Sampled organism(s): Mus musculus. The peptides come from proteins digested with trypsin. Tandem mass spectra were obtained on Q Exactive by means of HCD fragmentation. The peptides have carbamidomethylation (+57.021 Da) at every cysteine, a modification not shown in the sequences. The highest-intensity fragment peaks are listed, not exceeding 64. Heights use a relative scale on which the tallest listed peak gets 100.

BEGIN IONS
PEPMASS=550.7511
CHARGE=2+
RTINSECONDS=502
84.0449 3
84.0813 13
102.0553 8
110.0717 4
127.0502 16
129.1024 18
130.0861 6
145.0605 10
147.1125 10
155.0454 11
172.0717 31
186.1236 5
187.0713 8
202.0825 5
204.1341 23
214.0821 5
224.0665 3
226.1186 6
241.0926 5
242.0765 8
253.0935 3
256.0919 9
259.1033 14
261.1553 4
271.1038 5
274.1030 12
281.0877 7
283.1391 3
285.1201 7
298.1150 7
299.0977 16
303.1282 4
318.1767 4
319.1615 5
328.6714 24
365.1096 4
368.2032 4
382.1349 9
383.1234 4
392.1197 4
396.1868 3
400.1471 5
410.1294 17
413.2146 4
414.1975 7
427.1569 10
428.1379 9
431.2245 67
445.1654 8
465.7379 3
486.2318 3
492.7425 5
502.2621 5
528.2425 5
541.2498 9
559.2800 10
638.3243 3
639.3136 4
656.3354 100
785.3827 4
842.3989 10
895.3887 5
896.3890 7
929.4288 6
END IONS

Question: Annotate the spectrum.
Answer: {"656.34": "y7", "431.22": "y4", "172.07": "b2", "328.67": "y7 2+", "129.10": "y1-H2O", "127.05": "internal SG-H2O", "299.10": "b4-NH3", "259.10": "b3", "84.08": "Imm-K-NH3", "274.10": "internal SGE", "155.05": "b2-NH3", "147.11": "y1", "842.40": "y9", "145.06": "internal SG", "427.16": "b5-H2O", "559.28": "y6", "256.09": "internal SGE-H2O", "428.14": "b5-NH3", "445.17": "b5", "187.07": "internal GE", "102.06": "Imm-E", "242.08": "b3-NH3", "285.12": "internal P[Oxidation]GN", "414.20": "y4-NH3", "298.12": "b4-H2O", "226.12": "internal PGA", "929.43": "y10", "130.09": "y1-NH3", "202.08": "internal NS", "241.09": "b3-H2O", "502.26": "y5", "261.16": "y2", "639.31": "y7-NH3", "413.21": "y4-H2O", "318.18": "y3", "785.38": "y8", "396.19": "internal PGAP[Oxidation]G", "84.04": "Imm-E-H2O"}

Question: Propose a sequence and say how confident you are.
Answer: {"GNSGEPGAP[Oxidation]GNK": "very likely"}